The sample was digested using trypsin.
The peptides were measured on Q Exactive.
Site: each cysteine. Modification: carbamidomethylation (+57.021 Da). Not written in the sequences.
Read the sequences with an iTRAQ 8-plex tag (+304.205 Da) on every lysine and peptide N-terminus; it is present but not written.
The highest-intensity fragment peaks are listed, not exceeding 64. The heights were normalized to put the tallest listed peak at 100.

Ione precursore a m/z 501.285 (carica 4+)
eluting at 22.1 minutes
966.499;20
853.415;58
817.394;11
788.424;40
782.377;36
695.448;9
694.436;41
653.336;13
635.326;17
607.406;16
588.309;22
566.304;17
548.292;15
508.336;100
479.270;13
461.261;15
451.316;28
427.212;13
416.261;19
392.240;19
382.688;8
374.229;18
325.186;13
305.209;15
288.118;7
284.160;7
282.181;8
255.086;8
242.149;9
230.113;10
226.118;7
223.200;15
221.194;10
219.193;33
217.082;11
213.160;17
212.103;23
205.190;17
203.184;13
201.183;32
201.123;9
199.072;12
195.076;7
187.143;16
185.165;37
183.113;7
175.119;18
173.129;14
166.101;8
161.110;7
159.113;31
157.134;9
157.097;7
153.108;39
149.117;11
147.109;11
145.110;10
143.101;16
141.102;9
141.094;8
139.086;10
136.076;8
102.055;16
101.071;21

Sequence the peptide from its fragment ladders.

The precursor appears at m/z 501.285 with charge 4+; its neutral mass is 2001.111 Da.

y fragments, read from the C-terminus, starting with one water and one proton (19.018):
y1 451.316: +432.298 = K(+304.21)
y2 508.336: +57.020 = G
y3 607.406: +99.070 = V
y4 694.436: +87.030 = S
MH+ minus the last y ion: 1307.68 = a gap that this step does not resolve

b ions in order from the N-terminus, measured from a proton (1.007):
b1 392.240: +391.233 = S with the terminal +304.21
b2 479.270: +87.030 = S
b3 566.304: +87.034 = S
b4 653.336: +87.032 = S
b5 782.377: +129.041 = E
b6 853.415: +71.038 = A
b7 966.499: +113.084 = L/I

Given the precursor mass, the b ion at 966.499 and the y ion at 694.436 break bonds that are 342.19 apart: a gap consistent with R + W

Partial sequence: SSSSEAL[342.19]SVGK. L = Leu or Ile.

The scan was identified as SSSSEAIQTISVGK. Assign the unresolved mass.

- QTI: calculated 342.190, observed 342.19
Peptide mass: 2001.120 Da (calculated).

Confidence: confident, 99%
Fragment assignments: 451.316 [y1], 508.336 [y2], 607.406 [y3], 694.436 [y4], 392.240 [b1], 479.270 [b2], 566.304 [b3], 653.336 [b4], 782.377 [b5], 853.415 [b6], 966.499 [b7], 461.261 [b2-H2O], 548.292 [b3-H2O], 635.326 [b4-H2O], 288.118 [int(SEA)], 101.071 [Q immonium], 102.055 [E immonium], 305.209 [whole tag]